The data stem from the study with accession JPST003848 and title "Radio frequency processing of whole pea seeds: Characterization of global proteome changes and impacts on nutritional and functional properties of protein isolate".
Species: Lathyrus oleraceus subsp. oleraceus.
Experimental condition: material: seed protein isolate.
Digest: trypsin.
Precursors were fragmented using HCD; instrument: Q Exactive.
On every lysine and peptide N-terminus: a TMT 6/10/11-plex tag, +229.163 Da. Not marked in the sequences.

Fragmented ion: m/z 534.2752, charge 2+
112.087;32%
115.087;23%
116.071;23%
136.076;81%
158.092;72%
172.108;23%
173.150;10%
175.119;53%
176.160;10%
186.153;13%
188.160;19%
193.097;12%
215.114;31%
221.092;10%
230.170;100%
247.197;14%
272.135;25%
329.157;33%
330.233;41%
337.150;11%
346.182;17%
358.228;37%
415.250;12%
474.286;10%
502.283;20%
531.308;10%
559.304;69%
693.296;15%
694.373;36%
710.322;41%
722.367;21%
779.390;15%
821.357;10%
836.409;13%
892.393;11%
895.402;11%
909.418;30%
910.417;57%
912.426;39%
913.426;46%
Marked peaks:
ion	m/z
y1 +R	175.119
y4 +GGG	346.182
y8	710.322
b1 +Q	358.228
b2 +G	415.250
b3 +S	502.283
b4 +G	559.304
b5 +Y	722.367
b6 +G	779.390
b7 +G	836.409
y1-NH3	158.092
y2-NH3	215.114
y3-NH3	272.135
y4-NH3	329.157
y8-NH3	693.296
a1	330.233
a3	474.286
a4	531.308
a5	694.373
internal-GY-CO	193.097
internal-GY	221.092
immonium R-NH3	112.087
immonium Y	136.076
whole tag	230.170
Putative peptide: QGSGYGGGR
Assignment confidence: confident
Formula: C41[13C]4H71N14[15N]O15 | Calculated monoisotopic mass: 1066.5359 Da | Intensity explained: 70% | Bond coverage: 8 of 8 | Species: Pisum sativum | Order not shown by the fragments: none